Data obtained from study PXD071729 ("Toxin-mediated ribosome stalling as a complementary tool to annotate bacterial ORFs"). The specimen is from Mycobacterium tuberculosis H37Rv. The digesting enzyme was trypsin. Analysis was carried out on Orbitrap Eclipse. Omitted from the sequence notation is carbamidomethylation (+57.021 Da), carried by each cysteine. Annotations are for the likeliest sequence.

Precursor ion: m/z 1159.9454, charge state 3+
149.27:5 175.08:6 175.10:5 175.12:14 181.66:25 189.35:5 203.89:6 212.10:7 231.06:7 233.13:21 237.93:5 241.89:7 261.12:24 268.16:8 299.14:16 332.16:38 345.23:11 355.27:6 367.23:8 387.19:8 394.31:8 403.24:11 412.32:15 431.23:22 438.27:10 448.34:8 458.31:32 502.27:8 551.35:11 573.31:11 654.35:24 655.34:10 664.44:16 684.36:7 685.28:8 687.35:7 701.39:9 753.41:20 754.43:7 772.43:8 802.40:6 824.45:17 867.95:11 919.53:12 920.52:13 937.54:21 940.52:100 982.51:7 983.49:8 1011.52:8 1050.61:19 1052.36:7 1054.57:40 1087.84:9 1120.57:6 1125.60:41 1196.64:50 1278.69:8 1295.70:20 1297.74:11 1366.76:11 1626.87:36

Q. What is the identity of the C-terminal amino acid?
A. That is arginine (R).

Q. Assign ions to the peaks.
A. y1+ +R = 175.12, y3+ +GI = 345.23, y4+ +L = 458.31, y6+ +QD = 701.39, y7+ +A = 772.43, y9+ +PA = 940.52, y10+ +N = 1054.57, y11+ +A = 1125.60, y12+ +A = 1196.64, y13+ +V = 1295.70, y14+ +A = 1366.76, y16+ +PY = 1626.87, b4+ = 387.19, b7+ +PAV = 654.35, b8+ +V = 753.41, b9+ +A = 824.45, b10+ +L = 937.54, b11+ +I = 1050.61, y6-NH3+ = 684.36, y7-H2O+ = 754.43, y13-NH3+ = 1278.69, b10-H2O+ = 919.53, internal-NP = 212.10, internal-PY-CO = 233.13, internal-PY = 261.12, internal-PYA = 332.16, internal-PAVV = 367.23, internal-VPYA = 431.23, internal-PAVVA = 438.27, internal-PYAVA = 502.27, internal-PAVVAL = 551.35

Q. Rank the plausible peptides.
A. LGSEPAVVALIAEGESQTVPYAVAANPAAQDLGIR
Conf.: secure, 99%

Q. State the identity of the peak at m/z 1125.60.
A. The peak at m/z 1125.60 is the ion y11+, which here means the last 11 residues (ANPAAQDLGIR), charge 1+.

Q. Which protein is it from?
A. Alanine--tRNA ligase (alaS, P9WFW7), residues 819 to 853.

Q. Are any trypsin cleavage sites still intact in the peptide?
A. It has none.